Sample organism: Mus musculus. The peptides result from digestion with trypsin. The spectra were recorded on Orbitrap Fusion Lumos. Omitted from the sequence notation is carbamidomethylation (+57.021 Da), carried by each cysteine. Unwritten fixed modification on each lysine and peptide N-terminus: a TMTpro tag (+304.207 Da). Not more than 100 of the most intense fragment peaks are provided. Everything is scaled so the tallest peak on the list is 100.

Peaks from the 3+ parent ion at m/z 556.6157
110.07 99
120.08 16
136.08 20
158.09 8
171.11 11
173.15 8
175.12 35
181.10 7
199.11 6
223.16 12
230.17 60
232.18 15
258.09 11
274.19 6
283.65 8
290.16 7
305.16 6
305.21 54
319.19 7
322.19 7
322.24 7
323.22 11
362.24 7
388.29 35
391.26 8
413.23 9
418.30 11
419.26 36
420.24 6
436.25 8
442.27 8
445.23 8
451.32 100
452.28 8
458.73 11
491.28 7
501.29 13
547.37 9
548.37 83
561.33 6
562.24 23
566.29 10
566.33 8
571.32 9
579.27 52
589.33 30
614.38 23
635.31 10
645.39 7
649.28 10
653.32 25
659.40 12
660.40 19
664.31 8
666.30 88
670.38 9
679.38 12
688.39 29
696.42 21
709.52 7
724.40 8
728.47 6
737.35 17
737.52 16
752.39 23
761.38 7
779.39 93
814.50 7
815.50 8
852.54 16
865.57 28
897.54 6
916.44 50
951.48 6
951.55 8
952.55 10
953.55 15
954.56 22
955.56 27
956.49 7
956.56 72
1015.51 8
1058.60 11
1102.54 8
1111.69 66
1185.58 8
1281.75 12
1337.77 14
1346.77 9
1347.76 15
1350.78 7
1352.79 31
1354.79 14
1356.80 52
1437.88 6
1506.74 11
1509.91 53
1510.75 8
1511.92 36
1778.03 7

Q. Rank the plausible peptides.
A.
#1 NM[Oxidation]SVHLSPCFR (0.99)

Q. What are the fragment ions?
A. immonium H = 110.07, y6 = 779.39, y5 = 666.30, tag ion = 305.21, y4 = 579.27, y7 = 916.44, b1 = 419.26, y1 = 175.12, b3-CH4SO = 589.33, b4-CH4SO = 688.39, b3 = 653.32, y4-NH3 = 562.24, b4 = 752.39, immonium F = 120.08, y7^2 = 458.73, b2 = 566.29, b3-H2O = 635.31, y5-NH3 = 649.28, y1-NH3 = 158.09, b5^2 = 445.23, a1 = 391.26, y8 = 1015.51, y9 = 1102.54, y10-CH4SO = 1185.58, a4 = 724.40, y2 = 322.19, y6-H2O = 761.38, y2-NH3 = 305.16

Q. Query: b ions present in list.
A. b1, b2, b3, b4 and b5.

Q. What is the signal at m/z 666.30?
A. At m/z 666.30 the ion is y5, which denotes the last 5 residues (SPCFR), charge 1+.

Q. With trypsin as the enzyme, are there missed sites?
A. No site was missed.

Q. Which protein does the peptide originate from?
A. Small ribosomal subunit protein uS17 (Rps11, P62281), residues 108 to 118; number of other genes with the same peptide: 1.